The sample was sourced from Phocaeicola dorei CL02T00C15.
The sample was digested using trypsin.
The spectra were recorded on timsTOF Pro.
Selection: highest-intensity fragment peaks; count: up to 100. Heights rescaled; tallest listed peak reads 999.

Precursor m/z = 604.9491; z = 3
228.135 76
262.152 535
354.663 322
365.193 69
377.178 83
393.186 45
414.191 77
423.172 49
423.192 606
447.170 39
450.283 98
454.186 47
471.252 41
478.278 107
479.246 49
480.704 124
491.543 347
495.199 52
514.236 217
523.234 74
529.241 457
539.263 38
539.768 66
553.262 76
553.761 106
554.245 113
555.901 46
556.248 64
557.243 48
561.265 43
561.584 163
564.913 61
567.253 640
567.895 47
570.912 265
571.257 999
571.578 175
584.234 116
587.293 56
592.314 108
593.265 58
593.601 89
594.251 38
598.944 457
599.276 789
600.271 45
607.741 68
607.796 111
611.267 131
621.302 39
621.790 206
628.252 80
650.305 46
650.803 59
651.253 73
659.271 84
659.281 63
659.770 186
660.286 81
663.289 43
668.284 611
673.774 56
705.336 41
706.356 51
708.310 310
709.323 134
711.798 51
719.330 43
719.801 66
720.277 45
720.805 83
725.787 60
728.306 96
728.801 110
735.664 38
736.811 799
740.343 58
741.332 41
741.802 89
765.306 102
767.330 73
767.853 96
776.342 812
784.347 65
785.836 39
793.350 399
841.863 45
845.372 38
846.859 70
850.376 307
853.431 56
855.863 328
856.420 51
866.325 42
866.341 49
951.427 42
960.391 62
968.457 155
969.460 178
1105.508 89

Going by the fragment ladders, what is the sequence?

The 3+ precursor at m/z 604.9491 corresponds to a neutral mass of 1811.825 Da.

Stepping through the y ions from the C-terminus, beginning from water plus a proton (19.018):
y2 262.152: +243.134 = a gap that may be D + K, or R + S (this step gives no order)
y3 377.178: +115.026 = D
y4 514.236: +137.058 = H
y5 571.257: +57.021 = G
y6 708.310: +137.053 = H
y7 845.372: +137.062 = H
y8 960.391: +115.019 = D
MH+ exceeds the last y ion by 852.44, corresponding to unidentified residues

b ladder, starting at 1.007 for a proton, read from the N-terminus:
b2 228.135: +227.128 = a gap that may be A + R, or L/I + N, or Q + V (this step gives no order)
b4 478.278: +250.143 = a gap that may be H + L/I (this step gives no order)
b5 592.314: +114.036 = N
b6 706.356: +114.042 = N
b7 853.431: +147.075 = F
b8 968.457: +115.026 = D
b9 1105.508: +137.051 = H

Result: (227.128 Da)(250.143 Da)NNFDHHGHD(243.134 Da), incomplete where a mass is shown.

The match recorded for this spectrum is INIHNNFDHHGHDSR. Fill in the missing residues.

IN accounts for the 227.128 gap (calc. 227.127).
IH accounts for the 250.143 gap (calc. 250.143).
SR accounts for the 243.134 gap (calc. 243.133).
Peptide mass: 1811.820 Da (calculated).

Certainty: 0.99
Ion assignments:
- 228.135: b2
- 262.152: y2
- 354.663: y6++
- 365.193: int. NIH
- 377.178: y3
- 414.191: y7-H2O++
- 423.192: y7++
- 447.170: int. DHHG
- 450.283: a4
- 478.278: b4
- 480.704: y8++
- 491.543: y12+++
- 514.236: y4
- 529.241: y13+++
- 553.262: b9++
- 554.245: y9++
- 567.253: y14+++
- 571.257: y5
- 592.314: b5
- 598.944: precursor-H2O+++
- 599.276: precursor-NH3+++
- 611.267: y10++
- 621.790: b10++
- 650.305: b11++
- 650.803: b11++ iso1
- 659.281: y11-H2O++
- 659.770: y11-NH3++
- 668.284: y11++
- 706.356: b6
- 708.310: y6
- 728.306: y12-NH3++
- 736.811: y12++
- 767.330: b13-H2O++
- 776.342: b13++
- 784.347: y13-H2O++
- 793.350: y13++
- 841.863: y14-NH3++
- 845.372: y7
- 850.376: y14++
- 853.431: b7
- 951.427: b8-NH3
- 960.391: y8
- 968.457: b8
- 969.460: b8 iso1
- 1105.508: b9